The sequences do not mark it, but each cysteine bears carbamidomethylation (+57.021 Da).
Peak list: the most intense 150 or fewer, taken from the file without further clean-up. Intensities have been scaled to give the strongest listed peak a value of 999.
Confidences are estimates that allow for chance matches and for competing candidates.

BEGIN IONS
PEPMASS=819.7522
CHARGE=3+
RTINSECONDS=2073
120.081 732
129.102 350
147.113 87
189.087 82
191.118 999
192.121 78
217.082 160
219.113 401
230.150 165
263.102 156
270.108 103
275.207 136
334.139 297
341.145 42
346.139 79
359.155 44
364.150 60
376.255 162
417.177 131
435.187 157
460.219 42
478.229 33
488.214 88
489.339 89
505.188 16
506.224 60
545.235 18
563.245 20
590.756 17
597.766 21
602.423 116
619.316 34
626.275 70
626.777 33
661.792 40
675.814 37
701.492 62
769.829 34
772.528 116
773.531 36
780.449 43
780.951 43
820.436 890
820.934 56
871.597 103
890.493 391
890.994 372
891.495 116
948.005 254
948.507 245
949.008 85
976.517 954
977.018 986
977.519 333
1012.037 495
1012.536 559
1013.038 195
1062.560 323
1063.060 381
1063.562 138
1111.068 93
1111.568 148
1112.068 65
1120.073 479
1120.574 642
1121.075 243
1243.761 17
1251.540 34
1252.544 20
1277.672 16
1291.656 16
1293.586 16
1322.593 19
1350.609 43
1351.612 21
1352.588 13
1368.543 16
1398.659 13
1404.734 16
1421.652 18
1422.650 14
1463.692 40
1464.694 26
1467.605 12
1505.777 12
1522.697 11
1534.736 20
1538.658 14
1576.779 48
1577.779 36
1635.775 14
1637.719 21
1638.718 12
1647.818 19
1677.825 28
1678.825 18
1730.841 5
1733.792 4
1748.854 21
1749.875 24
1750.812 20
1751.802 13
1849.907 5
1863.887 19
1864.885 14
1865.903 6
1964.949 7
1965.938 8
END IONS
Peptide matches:
1) AFDTAGN[Deamidated]GYCRSEGVVAVLLTKK (confidence 99%)
Bond coverage: 16 of 22
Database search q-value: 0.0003
Species: Homo sapiens
Neutral mass: 2456.235 Da
Order not shown by the fragments: A1-F2, G8-Y9, C10-R11, S12-V15
Labelled peaks: y1 = 147.113, y2 = 275.207, y3 = 376.255, y4 = 489.339, y5 = 602.423, y6 = 701.492, y7 = 772.528, y8 = 871.597, y12 = 1243.761, y14++ = 780.449, y16++ = 890.493, y17++ = 948.005, y18++ = 976.517, y19++ = 1012.037, y20++ = 1062.560, y21++ = 1120.073, b2 = 219.113, b3 = 334.139, b4 = 435.187, b5 = 506.224, b6 = 563.245, y1-H2O = 129.102, y21-H2O++ = 1111.068, y21-NH3++ = 1111.568, b4-H2O = 417.177, b5-H2O = 488.214, b6-H2O = 545.235, a2 = 191.118, a5 = 478.229, internal DT-CO = 189.087, internal DT = 217.082, internal TK = 230.150, internal FD = 263.102, internal FDT-H2O = 346.139, internal FDT = 364.150, immonium F = 120.081, a2 iso1 = 192.121, y7 iso1 = 773.531, y14++ iso1 = 780.951, y16++ iso1 = 890.994, y16++ iso2 = 891.495, y17++ iso1 = 948.507, y17++ iso2 = 949.008, y18++ iso1 = 977.018, y18++ iso2 = 977.519, y19++ iso1 = 1012.536, y19++ iso2 = 1013.038, y20++ iso1 = 1063.060, y20++ iso2 = 1063.562, y21-NH3++ iso1 = 1112.068, y21++ iso1 = 1120.574, y21++ iso2 = 1121.075

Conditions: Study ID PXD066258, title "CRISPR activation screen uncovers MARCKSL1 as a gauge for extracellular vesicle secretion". Taxon: Homo sapiens. TurboID streptavidin pull-down gel bands; reduction, alkylation, in-gel trypsin digestion. Proteolysis: trypsin. Fragmented using HCD.